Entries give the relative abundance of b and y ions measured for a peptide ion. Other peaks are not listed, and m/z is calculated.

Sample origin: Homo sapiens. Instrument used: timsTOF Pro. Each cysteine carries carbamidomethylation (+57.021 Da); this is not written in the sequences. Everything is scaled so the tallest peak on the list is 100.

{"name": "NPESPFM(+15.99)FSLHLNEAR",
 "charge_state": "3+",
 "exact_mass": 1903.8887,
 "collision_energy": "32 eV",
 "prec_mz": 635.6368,
 "peakList": [[212.103,21,"b2"],[245.124,29,"y4^2"],[246.156,65,"y2"],[341.146,31,"b3"],[370.196,55,"y6^2"],[375.199,19,"y3"],[426.738,28,"y7^2"],[428.178,46,"b4"],[470.254,44,"y8^2"],[489.242,100,"y4"],[543.788,53,"y9^2"],[602.326,83,"y5"],[617.306,33,"y10^2"],[652.292,25,"b11^2"],[672.299,40,"b6"],[690.840,37,"y11^2"],[739.366,73,"y12^2"],[739.385,72,"y6"],[782.882,56,"y13^2"],[819.334,11,"b7"],[847.404,18,"y14^2"],[852.469,44,"y7"],[895.930,22,"y15^2"],[939.501,33,"y8"],[1086.569,18,"y9"],[1233.604,16,"y10"]]}

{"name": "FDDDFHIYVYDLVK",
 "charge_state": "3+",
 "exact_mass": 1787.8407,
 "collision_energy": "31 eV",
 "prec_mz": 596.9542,
 "peakList": [[246.181,100,"y2"],[263.103,40,"b2"],[359.265,66,"y3"],[378.130,38,"b3"],[474.292,41,"y4"],[493.157,55,"b4"],[575.319,56,"y9^2"],[637.356,73,"y5"],[640.225,51,"b5"],[648.853,83,"y10^2"],[706.366,50,"y11^2"],[715.799,86,"b11^2"],[736.424,56,"y6"],[763.880,58,"y12^2"],[777.284,32,"b6"],[821.393,60,"y13^2"],[821.875,73,"b13^2"],[890.368,19,"b7"],[899.487,67,"y7"],[1012.571,32,"y8"],[1053.431,36,"b8"],[1152.500,10,"b9"]]}

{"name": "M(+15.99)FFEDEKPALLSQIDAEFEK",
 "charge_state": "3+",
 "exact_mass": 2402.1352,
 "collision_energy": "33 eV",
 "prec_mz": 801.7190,
 "peakList": [[276.155,53,"y2"],[295.111,55,"b2"],[423.224,54,"y3"],[442.180,70,"b3"],[533.756,81,"y9^2"],[552.266,61,"y4"],[556.242,83,"b9^2"],[571.222,37,"b4"],[590.298,43,"y10^2"],[612.784,44,"b10^2"],[623.304,50,"y5"],[646.840,40,"y11^2"],[669.326,51,"b11^2"],[686.249,48,"b5"],[730.885,29,"y13^2"],[738.330,53,"y6"],[776.871,69,"b13^2"],[794.933,52,"y14^2"],[815.292,100,"b6"],[851.415,14,"y7"],[859.454,43,"y15^2"],[916.967,69,"y16^2"],[926.445,25,"b16^2"],[943.387,37,"b7"],[979.473,50,"y8"],[981.489,80,"y17^2"],[1055.023,74,"y18^2"],[1066.505,40,"y9"],[1111.476,38,"b9"],[1128.557,49,"y19^2"],[1179.589,29,"y10"],[1224.561,63,"b10"],[1292.673,23,"y11"]]}

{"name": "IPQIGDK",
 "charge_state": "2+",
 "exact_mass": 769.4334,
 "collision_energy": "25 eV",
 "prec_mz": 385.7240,
 "peakList": [[262.140,23,"y2"],[319.161,69,"y3"],[339.203,50,"b3"],[432.245,75,"y4"],[509.308,65,"b5"],[560.304,50,"y5"],[624.335,41,"b6"],[657.357,100,"y6"]]}

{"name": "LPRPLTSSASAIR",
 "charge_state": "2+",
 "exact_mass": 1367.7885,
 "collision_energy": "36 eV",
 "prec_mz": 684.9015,
 "peakList": [[367.245,100,"b3"],[446.272,38,"y4"],[517.309,37,"y5"],[604.341,67,"y6"],[678.430,20,"b6"],[691.373,10,"y7"],[765.462,55,"b7"],[792.421,10,"y8"],[923.531,26,"b9"],[1002.558,92,"y10"],[1010.563,57,"b10"],[1081.600,32,"b11"],[1194.684,37,"b12"]]}

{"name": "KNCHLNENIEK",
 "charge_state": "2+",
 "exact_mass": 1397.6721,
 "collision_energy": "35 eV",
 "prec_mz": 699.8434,
 "peakList": [[276.155,76,"y2"],[632.325,32,"y5"],[653.319,59,"b5"],[746.368,50,"y6"],[859.452,100,"y7"],[896.404,52,"b7"],[1010.447,67,"b8"],[1123.531,53,"b9"],[1156.542,45,"y9"],[1252.574,29,"b10"],[1270.584,11,"y10"]]}

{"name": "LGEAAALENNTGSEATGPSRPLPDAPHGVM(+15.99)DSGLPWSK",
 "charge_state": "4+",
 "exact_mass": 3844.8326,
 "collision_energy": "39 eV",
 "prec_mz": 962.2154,
 "peakList": [[300.155,54,"b3"],[371.193,81,"b4"],[420.224,76,"y3"],[442.230,69,"b5"],[513.267,100,"b6"],[517.277,19,"y4"],[626.351,64,"b7"],[630.361,44,"y5"],[665.316,56,"y12^2"],[713.843,83,"y13^2"],[749.361,34,"y14^2"],[755.393,47,"b8"],[774.414,11,"y7"],[869.436,13,"b9"],[889.441,40,"y8"],[960.470,81,"y18^2"],[963.961,57,"b20^2"],[1036.477,49,"y9"],[1082.036,38,"y20^2"],[1084.527,29,"b11"],[1130.563,63,"y21^2"],[1135.545,68,"y10"],[1175.069,64,"b24^2"],[1192.567,48,"y11"],[1209.597,27,"y23^2"],[1245.116,31,"y24^2"],[1309.637,22,"y25^2"],[1381.664,28,"y27^2"],[1586.729,28,"b17"]]}

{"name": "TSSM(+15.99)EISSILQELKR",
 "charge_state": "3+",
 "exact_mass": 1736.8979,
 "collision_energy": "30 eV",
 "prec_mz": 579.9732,
 "peakList": [[303.214,43,"y2"],[393.745,19,"y6^2"],[416.298,47,"y3"],[423.154,37,"b4"],[450.287,83,"y7^2"],[493.803,36,"y8^2"],[537.319,52,"y9^2"],[545.341,83,"y4"],[552.197,35,"b5"],[593.861,72,"y10^2"],[658.383,48,"y11^2"],[665.281,26,"b6"],[673.399,58,"y5"],[731.900,15,"y12^2"],[775.416,100,"y13^2"],[786.483,77,"y6"],[818.932,41,"y14^2"],[839.345,22,"b8"],[899.567,47,"y7"],[986.599,30,"y8"],[1073.631,54,"y9"],[1186.715,17,"y10"],[1315.758,7,"y11"]]}

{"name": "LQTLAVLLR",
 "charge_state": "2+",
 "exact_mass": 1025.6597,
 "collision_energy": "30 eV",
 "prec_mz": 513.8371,
 "peakList": [[242.150,33,"b2"],[343.198,16,"b3"],[401.287,29,"y3"],[500.355,19,"y4"],[571.393,28,"y5"],[684.477,63,"y6"],[785.524,100,"y7"],[913.583,27,"y8"]]}